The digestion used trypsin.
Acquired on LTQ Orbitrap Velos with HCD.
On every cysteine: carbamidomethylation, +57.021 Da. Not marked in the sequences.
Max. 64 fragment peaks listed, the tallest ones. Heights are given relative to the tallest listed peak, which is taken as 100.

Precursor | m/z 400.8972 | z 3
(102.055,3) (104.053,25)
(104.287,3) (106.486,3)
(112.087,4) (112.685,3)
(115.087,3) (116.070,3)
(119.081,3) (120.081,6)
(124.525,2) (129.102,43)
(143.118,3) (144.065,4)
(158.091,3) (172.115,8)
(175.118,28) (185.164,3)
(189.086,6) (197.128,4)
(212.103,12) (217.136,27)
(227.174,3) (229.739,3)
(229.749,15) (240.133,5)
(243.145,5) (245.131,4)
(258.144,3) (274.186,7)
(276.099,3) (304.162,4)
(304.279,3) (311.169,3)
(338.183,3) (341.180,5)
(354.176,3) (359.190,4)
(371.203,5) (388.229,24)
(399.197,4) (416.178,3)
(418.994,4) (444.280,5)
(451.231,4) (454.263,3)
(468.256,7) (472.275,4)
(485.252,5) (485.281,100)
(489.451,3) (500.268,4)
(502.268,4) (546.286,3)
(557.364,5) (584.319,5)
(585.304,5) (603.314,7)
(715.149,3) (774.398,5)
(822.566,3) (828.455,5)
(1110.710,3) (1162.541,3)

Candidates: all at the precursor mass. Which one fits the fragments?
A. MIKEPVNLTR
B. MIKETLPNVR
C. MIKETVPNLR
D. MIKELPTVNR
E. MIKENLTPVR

Option B.

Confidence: 99%
Labelled peaks: 102.055 = immonium E, 104.053 = immonium M, 112.087 = immonium R-NH3, 158.091 = y(1)-NH3, 175.118 = y(1), 212.103 = internal PN, 217.136 = a(2), 240.133 = internal KE-H2O, 243.145 = y(4) 2+, 245.131 = b(2), 258.144 = internal KE, 274.186 = y(2), 311.169 = internal PNV, 341.180 = internal KET-H2O, 359.190 = internal KET, 371.203 = y(3)-NH3, 388.229 = y(3), 468.256 = y(4)-NH3, 472.275 = internal IKET, 485.281 = y(4), 502.268 = b(4), 585.304 = b(5)-H2O, 603.314 = b(5), 828.455 = y(7)